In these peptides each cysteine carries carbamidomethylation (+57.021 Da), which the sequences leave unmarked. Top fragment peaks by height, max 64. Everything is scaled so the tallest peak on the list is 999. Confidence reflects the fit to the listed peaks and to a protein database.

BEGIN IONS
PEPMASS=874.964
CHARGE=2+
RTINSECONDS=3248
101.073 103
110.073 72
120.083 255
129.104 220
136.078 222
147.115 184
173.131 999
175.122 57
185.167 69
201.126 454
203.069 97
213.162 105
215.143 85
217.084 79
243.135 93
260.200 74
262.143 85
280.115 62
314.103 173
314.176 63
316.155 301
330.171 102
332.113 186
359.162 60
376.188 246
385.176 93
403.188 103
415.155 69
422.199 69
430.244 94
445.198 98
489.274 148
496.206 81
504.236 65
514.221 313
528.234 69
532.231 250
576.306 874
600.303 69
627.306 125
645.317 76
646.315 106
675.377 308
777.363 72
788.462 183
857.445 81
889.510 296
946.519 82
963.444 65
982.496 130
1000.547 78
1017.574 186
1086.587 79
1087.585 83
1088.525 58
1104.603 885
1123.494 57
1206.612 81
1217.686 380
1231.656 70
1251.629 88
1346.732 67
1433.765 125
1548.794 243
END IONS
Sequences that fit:
1) TVDSEISQTLVSLNDK (99%)
Calculated mass: 1747.8840 Da
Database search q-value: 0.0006
From protein: 3D domain-containing protein (RAK27_02780, A0AAW9JVB1)
Position in protein: 45-60
Species: Carnobacterium maltaromaticum
Specificity: one end was not made by the enzyme
Residues whose order the peaks leave open: T1-V2
Assigned peaks: immonium Q = 101.073, y1-H2O = 129.104, y1 = 147.115, a2 = 173.131, int LV-CO = 185.167, b2 = 201.126, int DS = 203.069, int LV = 213.162, int TL = 215.143, int SE = 217.084, int EI = 243.135, y2 = 262.143, int DSE-H2O = 314.103, b3 = 316.155, int SEI = 330.171, int DSE = 332.113, y3-NH3 = 359.162, y3 = 376.188, b4-H2O = 385.176, b4 = 403.188, int DSEI = 445.198, y4 = 489.274, a5 = 504.236, b5-H2O = 514.221, b5 = 532.231, y5 = 576.306, b6-H2O = 627.306, b6 = 645.317, y6 = 675.377, y7 = 788.462, y8 = 889.510, y9-NH3 = 1000.547, y9 = 1017.574, y10-H2O = 1086.587, y10-NH3 = 1087.585, y10 = 1104.603, y11 = 1217.686, y12 = 1346.732, y13 = 1433.765, y14 = 1548.794

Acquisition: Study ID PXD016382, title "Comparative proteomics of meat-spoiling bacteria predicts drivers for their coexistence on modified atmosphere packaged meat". Experimental condition: material: bacterial cells; medium: meat simulation medium; time: exponential growth phase. Digestion of the proteins employed trypsin. Instrument: Q Exactive HF-X; fragmentation: HCD.